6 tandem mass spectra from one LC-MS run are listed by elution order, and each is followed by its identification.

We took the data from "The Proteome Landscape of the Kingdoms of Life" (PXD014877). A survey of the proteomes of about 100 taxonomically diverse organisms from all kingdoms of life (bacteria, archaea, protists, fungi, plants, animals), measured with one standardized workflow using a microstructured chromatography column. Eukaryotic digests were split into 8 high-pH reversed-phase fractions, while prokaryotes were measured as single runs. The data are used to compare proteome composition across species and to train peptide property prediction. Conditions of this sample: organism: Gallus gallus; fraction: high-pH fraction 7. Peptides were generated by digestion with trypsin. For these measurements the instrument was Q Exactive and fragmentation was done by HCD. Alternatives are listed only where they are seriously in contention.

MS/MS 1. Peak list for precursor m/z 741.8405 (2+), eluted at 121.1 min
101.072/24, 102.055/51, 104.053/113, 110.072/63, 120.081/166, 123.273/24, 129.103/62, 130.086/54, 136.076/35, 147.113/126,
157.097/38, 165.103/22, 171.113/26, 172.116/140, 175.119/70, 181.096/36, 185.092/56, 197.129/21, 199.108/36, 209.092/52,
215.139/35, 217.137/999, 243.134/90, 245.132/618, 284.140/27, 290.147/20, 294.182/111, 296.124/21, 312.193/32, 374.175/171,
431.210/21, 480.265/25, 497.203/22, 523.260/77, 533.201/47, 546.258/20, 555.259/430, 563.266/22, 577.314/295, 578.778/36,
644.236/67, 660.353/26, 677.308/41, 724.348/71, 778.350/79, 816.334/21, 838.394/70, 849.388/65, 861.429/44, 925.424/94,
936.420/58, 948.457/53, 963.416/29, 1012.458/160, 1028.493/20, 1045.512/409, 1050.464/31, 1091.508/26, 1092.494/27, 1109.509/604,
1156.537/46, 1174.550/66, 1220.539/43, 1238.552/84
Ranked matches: {"MLEPSSNM(+15.99)PWFK": "very high"}
Formula: C67H99N15O19S2
Observed mass: 1481.666 Da
Order taken from the database: M1-L2
Identified fragments:
101.072/24 ?, 102.055/51 E immonium, 104.053/113 M immonium, 110.072/63 ?, 120.081/166 F immonium, 123.273/24 ?, 129.103/62 y1-H2O, 130.086/54 y1-NH3, 136.076/35 ?, 147.113/126 y1,
157.097/38 internal PS-CO, 165.103/22 ?, 171.113/26 ?, 172.116/140 ?, 175.119/70 ?, 181.096/36 ?, 185.092/56 internal PS, 197.129/21 ?, 199.108/36 ?, 209.092/52 ?,
215.139/35 internal LE-CO, 217.137/999 a2, 243.134/90 internal LE, 245.132/618 b2, 284.140/27 internal PW, 290.147/20 ?, 294.182/111 y2, 296.124/21 ?, 312.193/32 ?, 374.175/171 b3,
431.210/21 internal PWF, 480.265/25 y3, 497.203/22 ?, 523.260/77 y9-CH4SO^2, 533.201/47 internal PSSNM(+15.99), 546.258/20 y9-H2O^2, 555.259/430 y9^2, 563.266/22 ?, 577.314/295 y4, 578.778/36 ?,
644.236/67 ?, 660.353/26 y5-CH4SO, 677.308/41 ?, 724.348/71 y5, 778.350/79 ?, 816.334/21 ?, 838.394/70 y6, 849.388/65 ?, 861.429/44 y7-CH4SO, 925.424/94 y7,
936.420/58 ?, 948.457/53 y8-CH4SO, 963.416/29 ?, 1012.458/160 y8, 1028.493/20 ?, 1045.512/409 y9-CH4SO, 1050.464/31 ?, 1091.508/26 y9-H2O, 1092.494/27 ?, 1109.509/604 y9,
1156.537/46 ?, 1174.550/66 y10-CH4SO, 1220.539/43 y10-H2O, 1238.552/84 y10

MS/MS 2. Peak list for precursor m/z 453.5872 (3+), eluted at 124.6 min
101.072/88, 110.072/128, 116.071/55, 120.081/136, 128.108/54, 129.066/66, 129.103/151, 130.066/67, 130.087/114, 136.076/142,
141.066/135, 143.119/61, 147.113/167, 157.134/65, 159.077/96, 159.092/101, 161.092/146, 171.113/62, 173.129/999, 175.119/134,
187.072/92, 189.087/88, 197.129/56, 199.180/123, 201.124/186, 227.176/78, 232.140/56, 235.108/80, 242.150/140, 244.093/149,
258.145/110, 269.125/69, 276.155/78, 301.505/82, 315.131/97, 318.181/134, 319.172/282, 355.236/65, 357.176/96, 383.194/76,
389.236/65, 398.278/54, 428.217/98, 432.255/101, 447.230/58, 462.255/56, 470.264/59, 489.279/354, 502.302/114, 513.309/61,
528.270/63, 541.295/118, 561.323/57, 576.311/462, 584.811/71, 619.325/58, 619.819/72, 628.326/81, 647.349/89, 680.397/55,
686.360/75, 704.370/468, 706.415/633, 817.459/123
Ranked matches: {"ADGALLLGASGLSGR via the M+1 peak": "very high"}
Formula: C57H100N18O20
Observed mass: 1357.740 Da (M+1 peak)
Order taken from the database: A1-D2
Identified fragments:
101.072/88 ?, 110.072/128 ?, 116.071/55 ?, 120.081/136 ?, 128.108/54 ?, 129.066/66 ?, 129.103/151 ?, 130.066/67 ?, 130.087/114 ?, 136.076/142 ?,
141.066/135 ?, 143.119/61 ?, 147.113/167 ?, 157.134/65 ?, 159.077/96 a2, 159.092/101 ?, 161.092/146 ?, 171.113/62 ?, 173.129/999 ?, 175.119/134 y1,
187.072/92 b2, 189.087/88 ?, 197.129/56 ?, 199.180/123 ?, 201.124/186 ?, 227.176/78 ?, 232.140/56 y2, 235.108/80 ?, 242.150/140 internal GAL, 244.093/149 b3,
258.145/110 internal SGL, 269.125/69 ?, 276.155/78 ?, 301.505/82 ?, 315.131/97 b4, 318.181/134 ?, 319.172/282 y3, 355.236/65 internal GALL, 357.176/96 internal DGAL, 383.194/76 ?,
389.236/65 ?, 398.278/54 ?, 428.217/98 b5, 432.255/101 y4, 447.230/58 ?, 462.255/56 ?, 470.264/59 ?, 489.279/354 y5, 502.302/114 ?, 513.309/61 y11-H2O^2,
528.270/63 ?, 541.295/118 b6, 561.323/57 ?, 576.311/462 y6, 584.811/71 ?, 619.325/58 ?, 619.819/72 ?, 628.326/81 ?, 647.349/89 y7, 680.397/55 ?,
686.360/75 y8-H2O, 704.370/468 y8, 706.415/633 ?, 817.459/123 y9

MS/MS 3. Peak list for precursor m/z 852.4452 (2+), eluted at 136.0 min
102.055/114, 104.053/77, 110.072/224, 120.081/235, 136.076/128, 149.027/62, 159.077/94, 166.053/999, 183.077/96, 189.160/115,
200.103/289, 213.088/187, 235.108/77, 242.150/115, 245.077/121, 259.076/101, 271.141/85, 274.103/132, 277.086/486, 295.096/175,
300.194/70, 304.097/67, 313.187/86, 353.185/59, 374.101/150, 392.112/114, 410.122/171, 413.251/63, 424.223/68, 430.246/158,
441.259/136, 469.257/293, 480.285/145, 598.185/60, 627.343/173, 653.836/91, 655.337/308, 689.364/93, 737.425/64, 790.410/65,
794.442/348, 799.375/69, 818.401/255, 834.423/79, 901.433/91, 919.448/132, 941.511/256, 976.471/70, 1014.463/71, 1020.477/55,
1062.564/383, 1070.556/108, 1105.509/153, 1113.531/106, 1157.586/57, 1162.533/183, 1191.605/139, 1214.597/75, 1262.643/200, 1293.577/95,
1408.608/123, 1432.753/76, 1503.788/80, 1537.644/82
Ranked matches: {"AQAGLAEPLYTGTPWK via the M+1 peak": "high"}
Formula: C79H119N19O23
Source protein: Terminal nucleotidyltransferase 4B (PAPD5, A0A1D5PH78)
Species: Gallus gallus
Observed mass: 1702.876 Da (M+1 peak)
Order taken from the database: A1-Q2, G4-L5, P8-Y10, T11-T13, P14-K16
Identified fragments:
102.055/114 E immonium, 104.053/77 ?, 110.072/224 ?, 120.081/235 ?, 136.076/128 Y immonium, 149.027/62 ?, 159.077/94 ?, 166.053/999 ?, 183.077/96 b2-NH3, 189.160/115 ?,
200.103/289 b2, 213.088/187 ?, 235.108/77 ?, 242.150/115 ?, 245.077/121 ?, 259.076/101 ?, 271.141/85 b3, 274.103/132 ?, 277.086/486 ?, 295.096/175 ?,
300.194/70 ?, 304.097/67 ?, 313.187/86 ?, 353.185/59 ?, 374.101/150 ?, 392.112/114 ?, 410.122/171 ?, 413.251/63 ?, 424.223/68 b5-NH3, 430.246/158 y3,
441.259/136 ?, 469.257/293 ?, 480.285/145 ?, 598.185/60 ?, 627.343/173 ?, 653.836/91 ?, 655.337/308 ?, 689.364/93 y6, 737.425/64 ?, 790.410/65 ?,
794.442/348 ?, 799.375/69 ?, 818.401/255 ?, 834.423/79 ?, 901.433/91 ?, 919.448/132 ?, 941.511/256 ?, 976.471/70 ?, 1014.463/71 ?, 1020.477/55 ?,
1062.564/383 y9, 1070.556/108 ?, 1105.509/153 ?, 1113.531/106 ?, 1157.586/57 ?, 1162.533/183 ?, 1191.605/139 y10, 1214.597/75 ?, 1262.643/200 y11, 1293.577/95 ?,
1408.608/123 ?, 1432.753/76 y13, 1503.788/80 y14, 1537.644/82 ?

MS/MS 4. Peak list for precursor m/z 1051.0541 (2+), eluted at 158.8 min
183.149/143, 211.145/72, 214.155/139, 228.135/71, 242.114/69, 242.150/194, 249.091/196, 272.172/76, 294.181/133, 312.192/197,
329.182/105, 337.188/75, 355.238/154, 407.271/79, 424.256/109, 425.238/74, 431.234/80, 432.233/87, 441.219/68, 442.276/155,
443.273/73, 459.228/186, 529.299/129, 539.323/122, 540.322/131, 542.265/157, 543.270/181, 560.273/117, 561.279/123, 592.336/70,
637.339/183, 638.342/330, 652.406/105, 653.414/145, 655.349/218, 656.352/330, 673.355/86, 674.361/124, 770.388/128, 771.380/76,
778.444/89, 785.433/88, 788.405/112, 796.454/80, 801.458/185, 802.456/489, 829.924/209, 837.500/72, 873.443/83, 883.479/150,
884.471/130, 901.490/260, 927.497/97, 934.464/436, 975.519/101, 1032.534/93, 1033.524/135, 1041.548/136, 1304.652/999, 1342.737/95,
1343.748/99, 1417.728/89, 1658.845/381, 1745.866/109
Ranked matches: {"QLLSPGSLPSSVPSEFTTPR via the M+1 peak": "high"}
Formula: C93H150N24O31
Source protein: Condensin-2 complex subunit D3 (NCAPD3, A0A8V1A9M5)
Species: Gallus gallus
Observed mass: 2100.094 Da (M+1 peak)
Order taken from the database: Q1-L2, G6-S7, P9-S11, P13-T18, P19-R20
Identified fragments:
183.149/143 ?, 211.145/72 ?, 214.155/139 a2, 228.135/71 ?, 242.114/69 internal SPG, 242.150/194 b2, 249.091/196 ?, 272.172/76 y2, 294.181/133 ?, 312.192/197 ?,
329.182/105 ?, 337.188/75 ?, 355.238/154 b3, 407.271/79 ?, 424.256/109 b4-H2O, 425.238/74 b4-NH3, 431.234/80 ?, 432.233/87 ?, 441.219/68 ?, 442.276/155 ?,
443.273/73 ?, 459.228/186 ?, 529.299/129 ?, 539.323/122 b5, 540.322/131 b5 M+1, 542.265/157 ?, 543.270/181 ?, 560.273/117 ?, 561.279/123 ?, 592.336/70 ?,
637.339/183 ?, 638.342/330 ?, 652.406/105 ?, 653.414/145 ?, 655.349/218 ?, 656.352/330 ?, 673.355/86 ?, 674.361/124 ?, 770.388/128 ?, 771.380/76 ?,
778.444/89 b8-H2O, 785.433/88 ?, 788.405/112 ?, 796.454/80 b8, 801.458/185 ?, 802.456/489 ?, 829.924/209 y16^2, 837.500/72 ?, 873.443/83 y17^2, 883.479/150 ?,
884.471/130 ?, 901.490/260 ?, 927.497/97 ?, 934.464/436 y8, 975.519/101 ?, 1032.534/93 ?, 1033.524/135 y9, 1041.548/136 prec-H2O^2, 1304.652/999 y12, 1342.737/95 ?,
1343.748/99 ?, 1417.728/89 y13, 1658.845/381 y16, 1745.866/109 y17

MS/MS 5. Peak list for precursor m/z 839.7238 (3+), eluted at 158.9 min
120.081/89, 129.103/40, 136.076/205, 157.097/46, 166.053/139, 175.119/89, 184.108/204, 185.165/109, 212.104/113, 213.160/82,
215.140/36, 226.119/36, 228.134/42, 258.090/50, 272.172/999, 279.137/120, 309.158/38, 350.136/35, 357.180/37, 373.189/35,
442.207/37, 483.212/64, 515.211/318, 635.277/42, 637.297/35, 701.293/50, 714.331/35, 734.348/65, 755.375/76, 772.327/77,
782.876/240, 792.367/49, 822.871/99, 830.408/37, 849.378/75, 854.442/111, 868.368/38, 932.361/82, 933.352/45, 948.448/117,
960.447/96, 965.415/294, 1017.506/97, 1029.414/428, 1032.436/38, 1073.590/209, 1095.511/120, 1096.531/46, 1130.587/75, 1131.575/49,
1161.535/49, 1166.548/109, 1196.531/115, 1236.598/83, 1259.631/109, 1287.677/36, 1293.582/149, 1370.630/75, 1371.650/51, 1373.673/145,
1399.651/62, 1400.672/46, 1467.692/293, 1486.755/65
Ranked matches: {"VLEFEHVYLENLPC(+57.02)ASM(+15.99)YER via the M+2 peak": "very high"}
Formula: C112H167N27O35S2
Source protein: peptidylprolyl isomerase (PPWD1, F1NAJ2)
Species: Gallus gallus
Observed mass: 2516.150 Da (M+2 peak)
Order taken from the database: V1-L2, E3-H6, S16-E19
Identified fragments:
120.081/89 F immonium, 129.103/40 ?, 136.076/205 Y immonium, 157.097/46 ?, 166.053/139 ?, 175.119/89 y1, 184.108/204 ?, 185.165/109 a2, 212.104/113 ?, 213.160/82 b2,
215.140/36 ?, 226.119/36 ?, 228.134/42 ?, 258.090/50 ?, 272.172/999 ?, 279.137/120 ?, 309.158/38 ?, 350.136/35 ?, 357.180/37 internal LEN, 373.189/35 ?,
442.207/37 ?, 483.212/64 y8-CH4SO^2, 515.211/318 y8^2, 635.277/42 ?, 637.297/35 y5-CH4SO, 701.293/50 y5, 714.331/35 ?, 734.348/65 ?, 755.375/76 b6, 772.327/77 y6,
782.876/240 ?, 792.367/49 ?, 822.871/99 ?, 830.408/37 ?, 849.378/75 ?, 854.442/111 b7, 868.368/38 y7-CH4SO, 932.361/82 y7, 933.352/45 ?, 948.448/117 ?,
960.447/96 ?, 965.415/294 y8-CH4SO, 1017.506/97 b8, 1029.414/428 y8, 1032.436/38 ?, 1073.590/209 ?, 1095.511/120 ?, 1096.531/46 ?, 1130.587/75 b9, 1131.575/49 ?,
1161.535/49 ?, 1166.548/109 ?, 1196.531/115 ?, 1236.598/83 ?, 1259.631/109 b10, 1287.677/36 ?, 1293.582/149 ?, 1370.630/75 ?, 1371.650/51 ?, 1373.673/145 b11,
1399.651/62 ?, 1400.672/46 ?, 1467.692/293 ?, 1486.755/65 b12

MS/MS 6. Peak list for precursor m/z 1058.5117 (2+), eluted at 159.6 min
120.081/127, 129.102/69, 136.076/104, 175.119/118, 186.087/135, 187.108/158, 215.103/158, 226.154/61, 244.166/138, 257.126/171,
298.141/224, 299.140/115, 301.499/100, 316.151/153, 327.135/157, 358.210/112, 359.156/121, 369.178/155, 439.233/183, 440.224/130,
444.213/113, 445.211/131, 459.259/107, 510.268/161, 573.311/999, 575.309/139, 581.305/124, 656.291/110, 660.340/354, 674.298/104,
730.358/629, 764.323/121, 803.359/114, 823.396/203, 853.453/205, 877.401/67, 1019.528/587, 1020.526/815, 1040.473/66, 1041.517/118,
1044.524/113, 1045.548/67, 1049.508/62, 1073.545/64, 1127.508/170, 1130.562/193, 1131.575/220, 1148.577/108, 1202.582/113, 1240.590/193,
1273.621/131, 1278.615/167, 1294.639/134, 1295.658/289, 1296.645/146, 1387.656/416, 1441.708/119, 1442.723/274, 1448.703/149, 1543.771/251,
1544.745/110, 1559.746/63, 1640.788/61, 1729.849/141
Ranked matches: {"DVTAGETFFQPVYSPPTMK via the M+1 peak": "high", "DVTAGETFFQ(+0.98)PVYSPPTMK": "very low"}
Formula: C97H143N21O30S
Observed mass: 2115.009 Da (M+1 peak)
Order taken from the database: D1-V2, A4-G5, E6-T7, F9-Q10, P11-V12, P15-K19
Identified fragments, taking the likeliest candidate:
120.081/127 F immonium, 129.102/69 y1-H2O, 136.076/104 Y immonium, 175.119/118 ?, 186.087/135 ?, 187.108/158 a2, 215.103/158 b2, 226.154/61 ?, 244.166/138 ?, 257.126/171 ?,
298.141/224 b3-H2O, 299.140/115 ?, 301.499/100 ?, 316.151/153 b3, 327.135/157 ?, 358.210/112 ?, 359.156/121 internal TAGE, 369.178/155 b4-H2O, 439.233/183 ?, 440.224/130 ?,
444.213/113 b5, 445.211/131 internal YSPP, 459.259/107 ?, 510.268/161 y9^2, 573.311/999 y5, 575.309/139 ?, 581.305/124 ?, 656.291/110 b7-H2O, 660.340/354 y6, 674.298/104 b7,
730.358/629 ?, 764.323/121 ?, 803.359/114 b8-H2O, 823.396/203 y7, 853.453/205 ?, 877.401/67 ?, 1019.528/587 y9, 1020.526/815 y9 M+1, 1040.473/66 ?, 1041.517/118 ?,
1044.524/113 ?, 1045.548/67 ?, 1049.508/62 prec-NH3^2, 1073.545/64 ?, 1127.508/170 ?, 1130.562/193 y10-NH3, 1131.575/220 ?, 1148.577/108 ?, 1202.582/113 ?, 1240.590/193 ?,
1273.621/131 ?, 1278.615/167 ?, 1294.639/134 y11, 1295.658/289 ?, 1296.645/146 ?, 1387.656/416 ?, 1441.708/119 y12, 1442.723/274 y12 M+1, 1448.703/149 ?, 1543.771/251 ?,
1544.745/110 ?, 1559.746/63 ?, 1640.788/61 ?, 1729.849/141 ?